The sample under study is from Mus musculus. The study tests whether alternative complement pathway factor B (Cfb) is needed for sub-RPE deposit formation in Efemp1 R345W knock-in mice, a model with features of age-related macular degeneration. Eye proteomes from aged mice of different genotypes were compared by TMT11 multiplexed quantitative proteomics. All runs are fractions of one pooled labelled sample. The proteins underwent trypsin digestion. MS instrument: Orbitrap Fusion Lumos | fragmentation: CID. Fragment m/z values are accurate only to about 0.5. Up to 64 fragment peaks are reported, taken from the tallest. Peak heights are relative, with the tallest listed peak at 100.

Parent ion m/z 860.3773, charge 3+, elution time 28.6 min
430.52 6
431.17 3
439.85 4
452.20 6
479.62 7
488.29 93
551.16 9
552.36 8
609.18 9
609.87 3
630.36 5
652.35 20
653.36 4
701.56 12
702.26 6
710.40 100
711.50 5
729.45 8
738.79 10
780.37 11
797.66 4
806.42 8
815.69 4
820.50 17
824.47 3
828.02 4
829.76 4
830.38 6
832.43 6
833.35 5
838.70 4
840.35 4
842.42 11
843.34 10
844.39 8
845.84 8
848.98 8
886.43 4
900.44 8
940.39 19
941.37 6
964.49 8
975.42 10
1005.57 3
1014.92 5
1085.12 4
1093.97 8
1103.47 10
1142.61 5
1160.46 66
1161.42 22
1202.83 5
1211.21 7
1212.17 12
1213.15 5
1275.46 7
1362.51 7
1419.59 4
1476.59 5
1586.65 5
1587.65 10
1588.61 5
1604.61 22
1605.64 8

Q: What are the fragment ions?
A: {"y5+": 551.16, "y6+ +T": 652.35, "y7+ +Q": 780.37, "y8+ +C(cam)": 940.39, "y9+ +Y": 1103.47, "y10+ +G": 1160.46, "y11+ +D": 1275.46, "y12+ +S": 1362.51, "y14+ +QN": 1604.61, "b6+": 975.42, "b6++": 488.29, "b8++ +QN": 609.18, "b10+ +SD": 1419.59, "b10++": 710.40, "b12++ +GY": 820.50, "b13++ +C(cam)": 900.44, "b14++ +Q": 964.49, "b15++ +T": 1014.92, "b17++ +GT": 1093.97, "y14-H2O+": 1586.65, "y14-NH3+": 1587.65, "b3-NH3+": 630.36, "b4-NH3+": 729.45, "b5-H2O+": 842.42, "b10-H2O++": 701.56, "a5+": 832.43, "y13++ or b11++": 738.79, "y6+ M+1": 653.36, "y8+ M+1": 941.37, "y10+ M+1": 1161.42, "y14-NH3+ M+1": 1588.61, "y14+ M+1": 1605.64}

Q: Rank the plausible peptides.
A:
1. (tmt)-RC(cam)TVNDQNSDGYC(cam)QTGTMSR, probability 99%